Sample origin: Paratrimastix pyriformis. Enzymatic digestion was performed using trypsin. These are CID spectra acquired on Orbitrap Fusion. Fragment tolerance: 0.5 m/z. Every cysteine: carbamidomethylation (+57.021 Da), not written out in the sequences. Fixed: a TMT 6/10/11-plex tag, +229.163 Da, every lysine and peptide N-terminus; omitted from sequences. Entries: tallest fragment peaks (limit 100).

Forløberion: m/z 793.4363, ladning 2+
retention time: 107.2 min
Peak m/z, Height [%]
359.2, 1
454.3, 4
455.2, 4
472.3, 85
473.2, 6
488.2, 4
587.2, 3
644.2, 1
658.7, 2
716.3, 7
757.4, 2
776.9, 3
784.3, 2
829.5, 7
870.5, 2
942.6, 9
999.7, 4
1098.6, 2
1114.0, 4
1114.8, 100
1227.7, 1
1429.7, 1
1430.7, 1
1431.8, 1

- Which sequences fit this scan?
  EEVELLGDPSLR (firm)

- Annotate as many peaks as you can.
  472.3 [y4], 870.5 [y8], 1098.6 [y10], 359.2 [b1], 488.2 [b2], 716.3 [b4], 829.5 [b5], 942.6 [b6], 1114.8 [b8], 454.3 [y4-H2O], 455.2 [y4-NH3], 784.3 [p-H2O²⁺], 473.2 [y4 13C]